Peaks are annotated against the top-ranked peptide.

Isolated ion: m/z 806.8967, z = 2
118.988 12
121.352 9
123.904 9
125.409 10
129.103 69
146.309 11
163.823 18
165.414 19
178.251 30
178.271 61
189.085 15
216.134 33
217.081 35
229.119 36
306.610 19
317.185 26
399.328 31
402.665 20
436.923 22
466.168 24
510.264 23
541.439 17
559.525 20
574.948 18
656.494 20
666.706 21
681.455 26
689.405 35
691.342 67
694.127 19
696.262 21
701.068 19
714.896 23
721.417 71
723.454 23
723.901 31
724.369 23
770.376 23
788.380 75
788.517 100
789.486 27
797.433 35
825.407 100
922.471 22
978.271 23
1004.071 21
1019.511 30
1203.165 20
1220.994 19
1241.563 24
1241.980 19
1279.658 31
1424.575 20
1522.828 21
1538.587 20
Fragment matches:
- y6, 691.342
- y7, 788.380
- b2, 216.134
- b3, 317.185
- b9, 825.407
- b10, 922.471
- b11, 1019.511
- b11^2, 510.264
- y2-H2O, 229.119
- y7-H2O, 770.376
Match: SKTPEGGPAPPPYSEV (confidence 90%)
Modified residues: none
Elemental formula: C72H109N17O25
Calculated mass: 1611.7781 Da
Cleavages seen: 5 of 15
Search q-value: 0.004
Observed mass: 1611.779 Da

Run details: organism=Homo sapiens. Experimental condition: clinical group: acute myeloid leukemia; extract: HLA-bound peptides (immunoprecipitation). Prep note: protease digestion skipped. The fragments were produced by HCD.